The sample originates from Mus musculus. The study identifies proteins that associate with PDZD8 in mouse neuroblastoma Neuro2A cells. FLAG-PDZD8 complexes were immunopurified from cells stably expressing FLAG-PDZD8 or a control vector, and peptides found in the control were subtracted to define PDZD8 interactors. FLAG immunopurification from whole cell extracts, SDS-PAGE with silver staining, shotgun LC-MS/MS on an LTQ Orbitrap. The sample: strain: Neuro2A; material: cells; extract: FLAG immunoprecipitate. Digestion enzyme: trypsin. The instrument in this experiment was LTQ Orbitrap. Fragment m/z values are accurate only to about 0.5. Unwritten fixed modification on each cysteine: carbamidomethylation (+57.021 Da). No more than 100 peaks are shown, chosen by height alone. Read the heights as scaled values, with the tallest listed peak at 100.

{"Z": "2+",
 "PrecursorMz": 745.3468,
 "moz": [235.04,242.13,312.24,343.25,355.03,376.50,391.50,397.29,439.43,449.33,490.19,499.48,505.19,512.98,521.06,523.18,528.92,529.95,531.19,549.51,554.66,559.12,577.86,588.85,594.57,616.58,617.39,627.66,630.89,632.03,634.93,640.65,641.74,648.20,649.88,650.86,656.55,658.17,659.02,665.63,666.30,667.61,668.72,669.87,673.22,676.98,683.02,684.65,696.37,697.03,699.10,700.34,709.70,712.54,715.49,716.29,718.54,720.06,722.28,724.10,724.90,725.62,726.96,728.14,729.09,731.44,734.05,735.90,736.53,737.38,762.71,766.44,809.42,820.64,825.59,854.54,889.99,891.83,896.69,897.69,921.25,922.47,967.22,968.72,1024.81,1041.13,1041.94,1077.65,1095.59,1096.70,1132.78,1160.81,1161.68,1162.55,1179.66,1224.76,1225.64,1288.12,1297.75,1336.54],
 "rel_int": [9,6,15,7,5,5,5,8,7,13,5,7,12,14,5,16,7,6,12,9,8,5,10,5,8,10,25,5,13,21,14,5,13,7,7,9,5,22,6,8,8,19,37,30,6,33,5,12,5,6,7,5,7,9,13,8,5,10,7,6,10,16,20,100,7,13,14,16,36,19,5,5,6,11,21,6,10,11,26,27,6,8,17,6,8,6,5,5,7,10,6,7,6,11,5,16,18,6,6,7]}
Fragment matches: y2 = 312.24, y3 = 449.33, y7 = 825.59, y8 = 896.69, y10 = 1095.59, y11 = 1224.76, y12(2+) = 676.98, b4 = 523.18, b5 = 594.57, b7 = 766.44, y10-18 = 1077.65, b4-18 = 505.19, b9-18 = 922.47, b12-18 = 1297.75, parent-18(2+) = 736.53
Peptide: HQEQAATSSTHHR, very high
Modifications: none
Monoisotopic mass: 1488.6818 Da
Precursor mass error: -1.8 ppm
From protein: Centrosomal protein of 170 kDa (Cep170, Q6A065)
Species: Mus musculus
Order taken from the database: S8-T10, H12-R13